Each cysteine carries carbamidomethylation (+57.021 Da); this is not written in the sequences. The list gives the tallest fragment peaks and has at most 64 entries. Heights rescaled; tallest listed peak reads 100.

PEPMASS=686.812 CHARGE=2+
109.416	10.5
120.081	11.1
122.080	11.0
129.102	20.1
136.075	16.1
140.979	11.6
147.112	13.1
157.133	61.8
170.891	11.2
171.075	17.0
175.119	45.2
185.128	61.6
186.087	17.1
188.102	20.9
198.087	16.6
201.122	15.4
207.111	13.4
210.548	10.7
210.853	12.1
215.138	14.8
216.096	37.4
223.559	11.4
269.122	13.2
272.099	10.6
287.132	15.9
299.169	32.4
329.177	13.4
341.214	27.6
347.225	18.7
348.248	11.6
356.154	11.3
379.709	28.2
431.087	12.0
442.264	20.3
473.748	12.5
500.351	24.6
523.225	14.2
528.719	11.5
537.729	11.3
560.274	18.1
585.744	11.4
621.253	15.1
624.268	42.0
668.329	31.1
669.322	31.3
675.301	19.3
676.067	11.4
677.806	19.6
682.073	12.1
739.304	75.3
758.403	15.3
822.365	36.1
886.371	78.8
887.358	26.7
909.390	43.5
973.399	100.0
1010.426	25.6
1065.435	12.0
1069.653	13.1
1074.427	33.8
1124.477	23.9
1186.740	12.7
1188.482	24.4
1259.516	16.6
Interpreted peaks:
m/z 120.081: Imm-F
m/z 157.133: a2
m/z 175.119: y1
m/z 185.128: b2
m/z 186.087: internal AN
m/z 188.102: internal NT-CO
m/z 198.087: internal NT-H2O
m/z 216.096: internal NT
m/z 269.122: internal ANT-H2O
m/z 287.132: internal ANT
m/z 299.169: b3
m/z 523.225: y4
m/z 528.719: y9-H2O^2+
m/z 537.729: y9^2+
m/z 560.274: y5-CH4SO
m/z 585.744: y10-H2O^2+
m/z 621.253: y11-H2O^2+
m/z 624.268: y5
m/z 675.301: y6-CH4SO
m/z 677.806: p-H2O^2+
m/z 739.304: y6
m/z 822.365: y7-CH4SO
m/z 886.371: y7
m/z 973.399: y8
m/z 1074.427: y9
m/z 1188.482: y10
m/z 1259.516: y11
Ranking:
1. IANTSFDTNM[Oxidation]SR (prob. 99%)
Formula: C55H89N17O22S
Theoretical neutral mass: 1371.6089 Da
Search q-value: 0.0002
Measured neutral mass: 1371.609 Da
Stretches of unproven order: N9-S11

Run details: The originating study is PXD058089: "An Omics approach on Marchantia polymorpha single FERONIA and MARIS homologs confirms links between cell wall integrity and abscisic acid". The origin of the sample is Marchantia polymorpha. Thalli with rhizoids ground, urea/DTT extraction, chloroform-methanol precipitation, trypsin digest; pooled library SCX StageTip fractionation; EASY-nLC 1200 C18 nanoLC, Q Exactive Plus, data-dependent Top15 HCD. The protease used was trypsin. Spectra were acquired by HCD fragmentation; the instrument was Q Exactive Plus.